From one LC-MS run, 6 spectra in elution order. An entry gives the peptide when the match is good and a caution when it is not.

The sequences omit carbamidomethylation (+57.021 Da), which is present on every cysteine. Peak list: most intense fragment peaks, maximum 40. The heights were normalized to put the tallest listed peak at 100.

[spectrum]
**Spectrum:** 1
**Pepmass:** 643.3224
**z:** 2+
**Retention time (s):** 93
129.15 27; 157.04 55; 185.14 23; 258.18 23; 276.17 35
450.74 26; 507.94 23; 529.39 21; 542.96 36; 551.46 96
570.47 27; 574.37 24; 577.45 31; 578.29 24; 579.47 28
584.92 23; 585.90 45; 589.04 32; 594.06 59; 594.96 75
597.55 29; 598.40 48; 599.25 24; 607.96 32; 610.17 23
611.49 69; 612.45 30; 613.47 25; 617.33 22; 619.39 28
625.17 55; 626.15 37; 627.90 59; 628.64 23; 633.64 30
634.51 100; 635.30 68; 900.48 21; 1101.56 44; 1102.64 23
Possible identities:
1. AISNHKETEEK	0.99
Identified fragments: 634.51 = prec-H2O²⁺, 551.46 = y9²⁺, 157.04 = a2, 1101.56 = y9, 276.17 = y2, 607.96 = y10²⁺, 129.15 = y1-H2O, 570.47 = b10²⁺, 450.74 = y7²⁺, 507.94 = y8²⁺, 258.18 = y2-H2O, 1102.64 = y9 13C, 185.14 = b2, 617.33 = y5-H2O, 900.48 = y7

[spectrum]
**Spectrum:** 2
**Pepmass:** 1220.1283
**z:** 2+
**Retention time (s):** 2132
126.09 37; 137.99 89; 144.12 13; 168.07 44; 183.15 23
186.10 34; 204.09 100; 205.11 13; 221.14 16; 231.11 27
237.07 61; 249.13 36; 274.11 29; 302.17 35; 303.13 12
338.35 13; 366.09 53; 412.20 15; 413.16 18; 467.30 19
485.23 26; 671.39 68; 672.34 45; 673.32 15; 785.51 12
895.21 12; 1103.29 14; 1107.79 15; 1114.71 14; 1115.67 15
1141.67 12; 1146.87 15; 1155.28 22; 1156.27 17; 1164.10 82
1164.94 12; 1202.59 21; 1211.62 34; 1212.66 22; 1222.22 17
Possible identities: no reliable match

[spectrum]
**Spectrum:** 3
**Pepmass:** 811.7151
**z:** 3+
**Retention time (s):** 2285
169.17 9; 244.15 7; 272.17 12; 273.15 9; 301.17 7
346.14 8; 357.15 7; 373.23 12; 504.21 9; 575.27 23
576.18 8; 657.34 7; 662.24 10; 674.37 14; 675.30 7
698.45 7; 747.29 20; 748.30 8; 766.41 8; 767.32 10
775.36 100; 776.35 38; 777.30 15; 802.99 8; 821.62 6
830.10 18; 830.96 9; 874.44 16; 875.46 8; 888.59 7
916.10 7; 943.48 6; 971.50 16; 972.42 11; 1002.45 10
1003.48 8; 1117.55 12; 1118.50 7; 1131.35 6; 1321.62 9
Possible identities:
1. RQ[+0.9840]ECSIPVCGQDQVTVAMTPR	0.90
2. R[+0.9840]QECSIPVCGQDQVTVAMTPR	0.05
Identified fragments (first sequence): 775.36 = y7 or b6, 575.27 = y5, 747.29 = a6, 830.10 = y15²⁺ or b14²⁺, 874.44 = y8, 971.50 = b8, 674.37 = y6, 373.23 = y3, 272.17 = y2, 1117.55 = y10, 972.42 = b8 13C, 662.24 = b5, 1002.45 = y9, 504.21 = y4, 875.46 = y8 13C, 576.18 = y5 13C, 657.34 = y6-NH3, 1118.50 = y10 13C, 675.30 = y6 13C, 1131.35 = b9, 943.48 = a8

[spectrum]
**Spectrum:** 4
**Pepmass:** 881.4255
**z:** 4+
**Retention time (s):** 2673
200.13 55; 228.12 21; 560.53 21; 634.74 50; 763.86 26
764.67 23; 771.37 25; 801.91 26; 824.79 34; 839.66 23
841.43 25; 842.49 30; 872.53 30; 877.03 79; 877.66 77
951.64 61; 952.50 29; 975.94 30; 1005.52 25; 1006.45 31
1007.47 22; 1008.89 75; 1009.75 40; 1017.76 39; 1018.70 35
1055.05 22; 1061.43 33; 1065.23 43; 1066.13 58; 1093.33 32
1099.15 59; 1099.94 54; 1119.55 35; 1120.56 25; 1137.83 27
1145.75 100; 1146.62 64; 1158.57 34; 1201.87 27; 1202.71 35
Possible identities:
1. NLNEKDYELLCLDGTRKPVEEYAN[+0.9840]CHLAR as its M+1 isotope	0.85
Identified fragments: 1145.75 = y19²⁺, 877.03 = prec-H2O⁴⁺, 1008.89 = y17²⁺, 951.64 = y16²⁺, 1099.15 = y27³⁺, 200.13 = a2, 634.74 = y16³⁺, 1119.55 = b9, 1006.45 = b8, 842.49 = y7, 872.53 = y14²⁺, 1201.87 = y20²⁺, 801.91 = y20³⁺ or b13-H2O²⁺, 1120.56 = b9 13C, 771.37 = y6, 1005.52 = y8, 839.66 = b14²⁺ or y21³⁺, 1007.47 = b8 13C, 228.12 = b2, 560.53 = b9²⁺

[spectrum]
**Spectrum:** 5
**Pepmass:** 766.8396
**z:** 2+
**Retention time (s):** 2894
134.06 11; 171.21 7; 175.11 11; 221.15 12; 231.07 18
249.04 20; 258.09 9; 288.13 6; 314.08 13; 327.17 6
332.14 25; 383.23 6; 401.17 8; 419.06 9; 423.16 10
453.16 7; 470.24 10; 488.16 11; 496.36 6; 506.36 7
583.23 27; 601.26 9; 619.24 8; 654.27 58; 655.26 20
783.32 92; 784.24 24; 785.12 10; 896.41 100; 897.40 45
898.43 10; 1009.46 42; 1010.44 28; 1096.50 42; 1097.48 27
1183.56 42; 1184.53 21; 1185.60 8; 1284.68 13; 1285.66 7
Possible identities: unidentified

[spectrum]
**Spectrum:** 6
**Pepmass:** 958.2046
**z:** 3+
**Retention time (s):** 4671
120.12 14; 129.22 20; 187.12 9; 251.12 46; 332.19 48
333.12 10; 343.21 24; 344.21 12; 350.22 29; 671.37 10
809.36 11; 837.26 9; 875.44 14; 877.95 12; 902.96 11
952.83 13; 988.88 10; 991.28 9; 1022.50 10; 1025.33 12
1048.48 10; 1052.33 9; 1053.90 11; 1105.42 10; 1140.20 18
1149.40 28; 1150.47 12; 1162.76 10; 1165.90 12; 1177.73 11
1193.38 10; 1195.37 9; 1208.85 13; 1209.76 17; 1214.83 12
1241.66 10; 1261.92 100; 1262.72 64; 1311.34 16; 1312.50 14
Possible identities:
1. HLVPGAPFLLQALVREMSGSPASGIPVK as its M+1 isotope	0.90
Identified fragments: 1261.92 = y25²⁺, 332.19 = b3-H2O, 251.12 = b2, 350.22 = b3, 1149.40 = y22²⁺, 343.21 = y3, 129.22 = y1-H2O, 1140.20 = y22-H2O²⁺, 1311.34 = y26²⁺, 120.12 = immonium F, 1208.85 = b24²⁺, 809.36 = y24³⁺, 1241.66 = y13-H2O, 671.37 = y7

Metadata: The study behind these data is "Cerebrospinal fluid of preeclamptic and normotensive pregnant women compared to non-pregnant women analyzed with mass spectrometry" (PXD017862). The sample was taken from Homo sapiens. The sample: material: cerebrospinal fluid; clinical group: non-pregnant. Proteolytic enzyme: trypsin. Note that the data were acquired on Orbitrap Fusion Lumos with HCD fragmentation. Fragments were measured at unit resolution, so match them within 0.5 m/z.